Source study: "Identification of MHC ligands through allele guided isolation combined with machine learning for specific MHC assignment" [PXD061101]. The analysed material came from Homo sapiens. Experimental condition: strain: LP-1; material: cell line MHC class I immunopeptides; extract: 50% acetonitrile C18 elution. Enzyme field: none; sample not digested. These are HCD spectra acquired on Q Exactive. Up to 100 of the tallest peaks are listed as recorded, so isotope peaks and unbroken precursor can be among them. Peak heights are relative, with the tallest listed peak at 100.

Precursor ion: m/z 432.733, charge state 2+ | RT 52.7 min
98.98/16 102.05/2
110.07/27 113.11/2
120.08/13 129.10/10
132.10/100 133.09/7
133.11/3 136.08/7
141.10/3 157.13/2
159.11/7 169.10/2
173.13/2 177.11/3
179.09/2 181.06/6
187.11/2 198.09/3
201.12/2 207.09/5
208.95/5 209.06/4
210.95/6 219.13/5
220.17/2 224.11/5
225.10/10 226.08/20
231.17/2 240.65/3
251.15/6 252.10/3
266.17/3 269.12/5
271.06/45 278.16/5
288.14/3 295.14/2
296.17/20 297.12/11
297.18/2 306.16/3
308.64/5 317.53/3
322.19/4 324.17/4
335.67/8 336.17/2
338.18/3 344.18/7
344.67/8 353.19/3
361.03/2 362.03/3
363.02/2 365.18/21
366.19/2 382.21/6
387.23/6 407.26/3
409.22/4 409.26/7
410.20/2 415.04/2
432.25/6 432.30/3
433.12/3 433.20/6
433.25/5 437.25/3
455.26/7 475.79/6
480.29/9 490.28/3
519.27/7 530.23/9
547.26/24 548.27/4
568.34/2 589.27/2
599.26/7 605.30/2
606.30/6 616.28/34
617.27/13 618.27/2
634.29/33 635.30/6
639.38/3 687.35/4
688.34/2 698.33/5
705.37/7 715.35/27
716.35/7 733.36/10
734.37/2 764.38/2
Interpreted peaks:
y1+ +L 132.10
y2+ +V 231.17
y4+ +HS 455.26
y5+ +I 568.34
y6+ +A 639.38
b2+ +[-17.0265]-QN 226.08
b3+ +A 297.12
b4+ +I 410.20
b5+ +H 547.26
b6+ +S 634.29
b7+ +V 733.36
y4-H2O+ 437.25
b2-NH3+ 209.06
b5-NH3+ 530.23
b6-H2O+ 616.28
b6-NH3+ 617.27
b6-H2O++ 308.64
b7-H2O+ 715.35
a2+ 198.09
a3+ 269.12
a4+ 382.21
a5+ 519.27
a6+ 606.30
a7+ 705.37
int(SV-CO) 159.11
int(SV-H2O) 169.10
int(SV) 187.11
int(HS-H2O) 207.09
int(HS) 225.10
int(IH) 251.15
int(HSV-H2O) 306.16
int(AIH) 322.19
int(HSV) 324.17
int(IHS) 338.18
int(AIHS) 409.22
immonium H 110.07
y1+ iso1 133.11
b5+ iso1 548.27
b6-NH3+ iso1 618.27
b6+ iso1 635.30
b7-H2O+ iso1 716.35
b7+ iso1 734.37
Matches: {"[-17.0265]-QNAIHSVL": 0.99}
Modified residues: cyclisation to pyroglutamate on the N-terminus | Molecular formula: C38H61N11O12 | Explained intensity: 57% | Backbone bonds with an ion: 6 of 7 | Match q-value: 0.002 | Protein match: Sterile alpha motif domain-containing protein 9-like (SAMD9L, Q8IVG5) | Stretches of unproven order: Q1-N2